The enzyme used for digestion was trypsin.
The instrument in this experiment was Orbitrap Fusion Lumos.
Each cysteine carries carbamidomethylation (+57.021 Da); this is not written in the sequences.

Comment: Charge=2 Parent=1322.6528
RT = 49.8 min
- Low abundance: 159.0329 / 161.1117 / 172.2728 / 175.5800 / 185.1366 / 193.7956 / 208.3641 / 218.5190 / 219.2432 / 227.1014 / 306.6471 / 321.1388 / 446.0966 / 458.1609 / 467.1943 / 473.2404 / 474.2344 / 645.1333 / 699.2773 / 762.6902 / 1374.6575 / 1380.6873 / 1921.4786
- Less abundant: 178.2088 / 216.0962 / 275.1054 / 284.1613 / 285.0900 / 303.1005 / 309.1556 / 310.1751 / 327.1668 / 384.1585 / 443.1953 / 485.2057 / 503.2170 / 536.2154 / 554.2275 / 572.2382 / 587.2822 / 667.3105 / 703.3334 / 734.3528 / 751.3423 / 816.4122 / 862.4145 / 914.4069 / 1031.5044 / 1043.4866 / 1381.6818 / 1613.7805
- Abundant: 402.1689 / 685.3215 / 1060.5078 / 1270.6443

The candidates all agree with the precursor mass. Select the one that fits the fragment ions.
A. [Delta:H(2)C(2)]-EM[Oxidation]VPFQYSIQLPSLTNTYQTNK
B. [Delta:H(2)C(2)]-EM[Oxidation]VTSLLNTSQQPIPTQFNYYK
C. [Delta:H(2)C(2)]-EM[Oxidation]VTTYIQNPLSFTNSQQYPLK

The answer is [Delta:H(2)C(2)]-EM[Oxidation]VTSLLNTSQQPIPTQFNYYK, option B. b and y ions matched in the spectrum: 2 for A, 15 for B and 3 for C.

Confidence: 0.90
Fragment matches: {"310.1751": "y2", "473.2404": "y3", "587.2822": "y4", "734.3528": "y5", "862.4145": "y6", "1060.5078": "y8", "1270.6443": "y10", "1613.7805": "y13", "303.1005": "b2", "402.1689": "b3", "503.2170": "b4", "703.3334": "b6", "816.4122": "b7", "1031.5044": "b9", "1374.6575": "b12", "1043.4866": "y8-NH3", "1380.6873": "y11-H2O", "1381.6818": "y11-NH3", "285.0900": "b2-H2O", "384.1585": "b3-H2O", "485.2057": "b4-H2O", "572.2382": "b5-H2O", "685.3215": "b6-H2O", "275.1054": "a2", "216.0962": "int. NT", "309.1556": "int. PTQ-H2O", "327.1668": "int. PTQ", "474.2344": "int. PTQF", "751.3423": "int. PTQFNY"}